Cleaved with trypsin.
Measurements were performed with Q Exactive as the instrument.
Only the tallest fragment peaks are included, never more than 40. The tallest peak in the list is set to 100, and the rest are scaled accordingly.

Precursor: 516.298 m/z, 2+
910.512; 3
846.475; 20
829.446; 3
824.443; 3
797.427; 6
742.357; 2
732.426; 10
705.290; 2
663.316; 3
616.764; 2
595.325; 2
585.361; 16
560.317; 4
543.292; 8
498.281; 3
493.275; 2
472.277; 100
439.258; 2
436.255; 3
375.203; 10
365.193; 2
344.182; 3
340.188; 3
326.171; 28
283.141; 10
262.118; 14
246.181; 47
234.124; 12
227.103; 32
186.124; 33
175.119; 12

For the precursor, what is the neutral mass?
1030.581 Da, obtained as 2 × (m/z − 1.00728).

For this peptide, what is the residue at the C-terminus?
K = lysine.

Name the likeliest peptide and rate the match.
GKNFIPEVK - confident

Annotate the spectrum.
472.277 y4, 246.181 y2, 186.124 b2, 227.103 internal PE, 326.171 internal PEV, 846.475 y7, 585.361 y5, 262.118 internal NF, 234.124 internal NF-CO, 732.426 y6, 283.141 b3-NH3, 375.203 internal NFI, 543.292 b5-NH3, 560.317 b5, 829.446 y7-NH3, 340.188 internal IPE, 439.258 internal IPEV